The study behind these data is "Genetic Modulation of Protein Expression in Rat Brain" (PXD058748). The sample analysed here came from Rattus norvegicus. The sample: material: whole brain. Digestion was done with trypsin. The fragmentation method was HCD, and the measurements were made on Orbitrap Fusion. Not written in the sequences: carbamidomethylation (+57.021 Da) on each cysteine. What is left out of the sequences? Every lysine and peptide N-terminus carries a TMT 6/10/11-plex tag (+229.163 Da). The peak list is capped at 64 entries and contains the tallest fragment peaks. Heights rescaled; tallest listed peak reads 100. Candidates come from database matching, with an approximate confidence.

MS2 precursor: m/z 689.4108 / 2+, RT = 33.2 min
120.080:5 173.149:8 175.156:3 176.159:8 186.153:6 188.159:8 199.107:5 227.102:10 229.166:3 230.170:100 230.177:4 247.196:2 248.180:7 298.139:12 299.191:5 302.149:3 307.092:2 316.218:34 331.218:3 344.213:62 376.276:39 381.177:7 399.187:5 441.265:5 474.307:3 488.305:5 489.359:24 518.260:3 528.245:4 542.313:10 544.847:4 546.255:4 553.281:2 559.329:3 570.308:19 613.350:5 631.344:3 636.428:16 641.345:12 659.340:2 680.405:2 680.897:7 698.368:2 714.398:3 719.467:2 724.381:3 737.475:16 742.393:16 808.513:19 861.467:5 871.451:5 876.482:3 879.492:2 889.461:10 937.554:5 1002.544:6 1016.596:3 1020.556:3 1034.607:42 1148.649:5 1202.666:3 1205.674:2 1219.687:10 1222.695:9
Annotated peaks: [(376.276, "y1 +K"), (489.359, "y2 +L"), (636.428, "y3 +F"), (737.475, "y4 +T"), (808.513, "y5 +A"), (937.554, "y6 +E"), (1034.607, "y7 +P"), (344.213, "b1 +N"), (441.265, "b2 +P"), (570.308, "b3 +E"), (641.345, "b4 +A"), (742.393, "b5 +T"), (889.461, "b6 +F"), (1002.544, "b7 +L"), (719.467, "y4-H2O"), (1016.596, "y7-H2O"), (553.281, "b3-NH3"), (724.381, "b5-H2O"), (871.451, "b6-H2O"), (316.218, "a1"), (542.313, "a3"), (613.350, "a4"), (714.398, "a5"), (861.467, "a6"), (680.405, "parent-H2O(2+)"), (680.897, "parent-NH3(2+)"), (199.107, "int(PE-CO)"), (227.102, "int(PE)"), (298.139, "int(PEA)"), (399.187, "int(PEAT)"), (546.255, "int(PEATF)"), (659.340, "int(PEATFL)"), (120.080, "imm(F)"), (230.170, "whole tag")]
Candidate sequences:
1. NPEATFLK, 99%
Chemical formula: C58[13C]8H106N12[15N]2O17
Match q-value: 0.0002
Measured neutral mass: 1376.807 Da
Residues the ladder does not order: none